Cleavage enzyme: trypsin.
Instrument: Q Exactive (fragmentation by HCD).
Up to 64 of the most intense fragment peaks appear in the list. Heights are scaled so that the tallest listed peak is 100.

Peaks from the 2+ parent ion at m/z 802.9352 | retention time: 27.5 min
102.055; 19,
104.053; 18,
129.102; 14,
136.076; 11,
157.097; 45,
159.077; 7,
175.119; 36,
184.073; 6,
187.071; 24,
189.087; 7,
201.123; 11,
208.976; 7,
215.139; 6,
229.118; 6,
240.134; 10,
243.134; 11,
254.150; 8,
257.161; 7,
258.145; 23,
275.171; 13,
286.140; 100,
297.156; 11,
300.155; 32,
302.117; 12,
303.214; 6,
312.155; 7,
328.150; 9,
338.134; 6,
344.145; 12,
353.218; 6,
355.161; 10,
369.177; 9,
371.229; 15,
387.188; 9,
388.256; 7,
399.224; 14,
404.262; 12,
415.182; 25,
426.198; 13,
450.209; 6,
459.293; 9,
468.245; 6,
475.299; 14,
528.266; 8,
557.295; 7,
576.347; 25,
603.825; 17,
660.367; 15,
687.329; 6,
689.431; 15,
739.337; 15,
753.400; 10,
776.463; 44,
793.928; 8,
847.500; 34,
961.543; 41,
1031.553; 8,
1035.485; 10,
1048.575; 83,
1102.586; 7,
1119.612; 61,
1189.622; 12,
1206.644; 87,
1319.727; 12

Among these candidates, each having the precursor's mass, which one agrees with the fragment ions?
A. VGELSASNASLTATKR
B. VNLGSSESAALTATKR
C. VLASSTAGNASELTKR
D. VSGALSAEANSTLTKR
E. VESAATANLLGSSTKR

Chosen: A (VGELSASNASLTATKR). Matching b and y ions: 20 for A, 8 for B, 5 for C, 4 for D and 6 for E.

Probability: 99%
Labelled peaks:
y1+: 175.12
y2+: 303.21
y3+: 404.26
y4+: 475.30
y5+: 576.35
y6+: 689.43
y7+: 776.46
y8+: 847.50
y9+: 961.54
y10+: 1048.58
y11+: 1119.61
y12+: 1206.64
y12++: 603.83
y13+: 1319.73
y13++: 660.37
y15++: 753.40
b2+: 157.10
b3+: 286.14
b4+: 399.22
b6+: 557.30
y10-NH3+: 1031.55
y11-NH3+: 1102.59
y12-NH3+: 1189.62
b5-H2O+: 468.25
a2+: 129.10
a3+: 258.15
a4+: 371.23
parent-H2O++: 793.93
internal-SA: 159.08
internal-GE: 187.07
internal-LS: 201.12
internal-LT: 215.14
internal-EL: 243.13
internal-GEL: 300.16
internal-GELS: 387.19
immonium E: 102.06